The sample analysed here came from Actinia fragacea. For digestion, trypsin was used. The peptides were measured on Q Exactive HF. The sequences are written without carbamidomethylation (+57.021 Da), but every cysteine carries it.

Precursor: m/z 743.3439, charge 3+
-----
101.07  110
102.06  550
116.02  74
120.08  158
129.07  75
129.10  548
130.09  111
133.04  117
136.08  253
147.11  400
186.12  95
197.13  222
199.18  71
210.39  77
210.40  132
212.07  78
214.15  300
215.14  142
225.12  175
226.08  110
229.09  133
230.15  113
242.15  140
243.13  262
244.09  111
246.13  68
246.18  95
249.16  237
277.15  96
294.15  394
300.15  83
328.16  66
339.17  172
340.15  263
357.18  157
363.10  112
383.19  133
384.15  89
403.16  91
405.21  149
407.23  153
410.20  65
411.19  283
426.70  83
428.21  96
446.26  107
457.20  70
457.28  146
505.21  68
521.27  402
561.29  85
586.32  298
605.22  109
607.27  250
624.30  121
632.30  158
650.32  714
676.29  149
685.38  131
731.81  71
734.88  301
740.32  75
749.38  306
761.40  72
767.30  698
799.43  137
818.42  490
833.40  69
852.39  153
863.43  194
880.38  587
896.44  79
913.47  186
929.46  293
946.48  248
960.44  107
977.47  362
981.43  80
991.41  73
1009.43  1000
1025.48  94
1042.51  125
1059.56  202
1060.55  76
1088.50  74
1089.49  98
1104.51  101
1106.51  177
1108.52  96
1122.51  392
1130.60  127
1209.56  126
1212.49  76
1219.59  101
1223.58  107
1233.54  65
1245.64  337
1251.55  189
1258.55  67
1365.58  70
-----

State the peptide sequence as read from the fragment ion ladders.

The precursor has m/z 743.3439 and charge 3+, which gives a neutral mass of 2227.010 Da.

y ladder as read from the C-terminus, with water plus a proton (19.018) as the base:
y1 147.11: +128.09 = K
y2 294.15: +147.04 = M(+15.99)
y3 407.23: +113.08 = L/I
y4 521.27: +114.04 = N
y5 650.32: +129.05 = E
y6 749.38: +99.06 = V
y7 863.43: +114.05 = N
y8 977.47: +114.04 = N
y9 1106.51: +129.04 = E
y10 1219.59: +113.08 = L/I
Going from the last y ion to the whole peptide (MH+): 1008.43 = a stretch that the mass alone does not identify

b ions: N-terminus first, starting mass one proton (1.007):
b(n) 405.21: +404.20 = a stretch that the mass alone does not identify
b(n) 607.27: +202.06 = tentatively A + M, or D + S, order unknown
b(n) 767.30: +160.03 = C(+57.02)
b(n) 880.38: +113.08 = L/I
b(n) 1009.43: +129.05 = E
b(n) 1122.51: +113.08 = L/I
b(n) 1251.55: +129.04 = E
b(n) 1365.58: +114.03 = N

From these steps alone: [404.20 Da][202.06 Da]CLELENNVENLM[+15.9949]K. Read L as L or I.

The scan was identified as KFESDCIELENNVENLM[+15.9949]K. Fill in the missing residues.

404.20 = KFE (calculated 404.206)
202.06 = SD (calculated 202.059)
Its calculated mass is 2227.014 Da, and the precursor gives 2227.010.

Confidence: secure, 99%
Fragment annotation:
102.06,Imm-E
120.08,Imm-F
129.10,y1-H2O
130.09,y1-NH3
133.04,Imm-C(cam)
147.11,y1
215.14,IE-CO internal
225.12,IE-H2O internal
226.08,EN-H2O internal
229.09,NN internal
230.15,y2-CH4SO
243.13,IE internal
244.09,EN internal
294.15,y2
328.16,NNV internal
363.10,SDC internal
384.15,b6++
403.16,CIE internal
405.21,b3
407.23,y3
457.20,ENNV internal
457.28,y4-CH4SO
505.21,b8++
521.27,y4
586.32,y5-CH4SO
607.27,b5
632.30,y5-H2O
650.32,y5
685.38,y6-CH4SO
731.81,b12-NH3++
740.32,b12++
749.38,y6
767.30,b6
799.43,y7-CH4SO
852.39,a7
863.43,y7
880.38,b7
913.47,y8-CH4SO
960.44,y8-NH3
977.47,y8
981.43,a8
991.41,b8-H2O
1009.43,b8
1042.51,y9-CH4SO
1088.50,y9-H2O
1089.49,y9-NH3
1104.51,b9-H2O
1106.51,y9
1122.51,b9
1219.59,y10
1233.54,b10-H2O
1251.55,b10
1365.58,b11
Probable co-eluting peptide: QLDALQGSLDAEVK, 2+, precursor 743.89. Ions: b2 242.15, y2 246.18, b3 357.18, b4 428.21, y4 446.26, y5 561.29, y7 761.40, y8 818.42, y9 946.48, y10 1059.56, y11 1130.60, y12 1245.64